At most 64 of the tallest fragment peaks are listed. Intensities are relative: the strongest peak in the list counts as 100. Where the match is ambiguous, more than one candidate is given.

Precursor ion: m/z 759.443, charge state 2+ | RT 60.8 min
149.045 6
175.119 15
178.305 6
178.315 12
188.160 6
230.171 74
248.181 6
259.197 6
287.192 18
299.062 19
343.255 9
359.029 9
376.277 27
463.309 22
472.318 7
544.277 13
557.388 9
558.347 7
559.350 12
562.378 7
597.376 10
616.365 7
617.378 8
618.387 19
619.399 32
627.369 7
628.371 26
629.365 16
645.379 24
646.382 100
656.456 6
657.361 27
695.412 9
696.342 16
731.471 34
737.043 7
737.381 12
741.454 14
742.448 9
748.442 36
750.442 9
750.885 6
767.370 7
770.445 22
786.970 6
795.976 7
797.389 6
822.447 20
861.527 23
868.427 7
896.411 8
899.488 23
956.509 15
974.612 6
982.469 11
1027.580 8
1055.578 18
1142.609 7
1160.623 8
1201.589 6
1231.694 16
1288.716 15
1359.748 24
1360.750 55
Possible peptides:
1. [TMT6plex]-GPC[Carbamidomethyl]LIEGVSK[TMT6plex] [0.85]
2. [TMT6plex]-GPC[Carbamidomethyl]IIEGVSK[TMT6plex] [0.15]
The I/L forms fit the peaks equally well.
Modified residues: a TMT 6/10/11-plex tag on the N-terminus, carbamidomethylation on C3 and a TMT 6/10/11-plex tag on K10; Calculated mass: 1516.8689 Da; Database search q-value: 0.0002; Neutral mass: 1516.871 Da
What each peak is (first sequence):
149.045 6 n/a
175.119 15 n/a
178.305 6 n/a
178.315 12 n/a
188.160 6 n/a
230.171 74 intact tag
248.181 6 n/a
259.197 6 a1
287.192 18 b1
299.062 19 n/a
343.255 9 n/a
359.029 9 n/a
376.277 27 y1
463.309 22 y2
472.318 7 n/a
544.277 13 b3
557.388 9 n/a
558.347 7 n/a
559.350 12 n/a
562.378 7 y3
597.376 10 n/a
616.365 7 n/a
617.378 8 n/a
618.387 19 n/a
619.399 32 y4
627.369 7 n/a
628.371 26 n/a
629.365 16 a4
645.379 24 n/a
646.382 100 n/a
656.456 6 n/a
657.361 27 b4
695.412 9 n/a
696.342 16 n/a
731.471 34 n/a
737.043 7 n/a
737.381 12 n/a
741.454 14 n/a
742.448 9 a5
748.442 36 y5
750.442 9 parent-H2O²⁺
750.885 6 n/a
767.370 7 n/a
770.445 22 b5
786.970 6 n/a
795.976 7 n/a
797.389 6 n/a
822.447 20 n/a
861.527 23 y6
868.427 7 n/a
896.411 8 n/a
899.488 23 b6
956.509 15 b7
974.612 6 y7
982.469 11 n/a
1027.580 8 a8
1055.578 18 b8
1142.609 7 b9
1160.623 8 n/a
1201.589 6 n/a
1231.694 16 y9
1288.716 15 n/a
1359.748 24 n/a
1360.750 55 n/a

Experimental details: Source species: Arabidopsis thaliana. Conditions of this sample: strain: Col-4; material: seedlings; genotype: wild type; medium: half-strength Murashige and Skoog, 1% sucrose, agar; fraction: 5. Digestion of the proteins employed trypsin. MS/MS on Orbitrap Fusion Lumos, fragmentation by HCD.